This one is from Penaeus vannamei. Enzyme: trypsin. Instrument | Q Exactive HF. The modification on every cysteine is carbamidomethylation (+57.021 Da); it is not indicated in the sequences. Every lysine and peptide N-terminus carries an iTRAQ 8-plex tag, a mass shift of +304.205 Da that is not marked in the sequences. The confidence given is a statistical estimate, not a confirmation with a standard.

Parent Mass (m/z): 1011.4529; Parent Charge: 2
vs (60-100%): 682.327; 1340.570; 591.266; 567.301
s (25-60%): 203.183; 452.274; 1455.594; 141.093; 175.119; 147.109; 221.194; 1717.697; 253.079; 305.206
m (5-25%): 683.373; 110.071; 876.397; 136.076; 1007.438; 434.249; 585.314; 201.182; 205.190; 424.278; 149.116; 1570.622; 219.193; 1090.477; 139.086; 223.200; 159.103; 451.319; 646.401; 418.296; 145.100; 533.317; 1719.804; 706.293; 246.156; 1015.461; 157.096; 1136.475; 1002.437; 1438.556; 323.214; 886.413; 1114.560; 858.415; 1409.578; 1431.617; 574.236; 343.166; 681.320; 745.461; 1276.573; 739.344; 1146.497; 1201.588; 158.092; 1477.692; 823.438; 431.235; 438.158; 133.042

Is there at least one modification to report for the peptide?
Affirmative: deamidation on N3.

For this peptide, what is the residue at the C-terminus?
R, arginine.

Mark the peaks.
y1 +R	175.119
y2 +A	246.156
y4 +AN	431.235
y5 +C	591.266
y6 +D	706.293
y8 +GL	876.397
y9 +M	1007.438
y10 +E	1136.475
y12 +GF	1340.570
y13 +N[+0.9840]	1455.594
y14 +D	1570.622
b1 +F	452.274
b2 +D	567.301
b3 +N[+0.9840]	682.327
b4 +G	739.344
b5 +F	886.413
b6 +E	1015.461
b7 +M	1146.497
b10 +GLD	1431.617
y1-NH3	158.092
y3-NH3	343.166
y5-NH3	574.236
y13-NH3	1438.556
prec-H2O^2	1002.437
immonium C(cam)	133.042

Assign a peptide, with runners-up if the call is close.
FDN[+0.9840]GFEMGLDCANAR (confident, 99%)

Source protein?
Lipocalin/cytosolic fatty-acid binding domain-containing protein (C7M84_008704, A0A3R7QN91), residues 55 to 69.

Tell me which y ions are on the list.
y1, y2, y4, y5, y6, y8, y9, y10, y12, y13 and y14.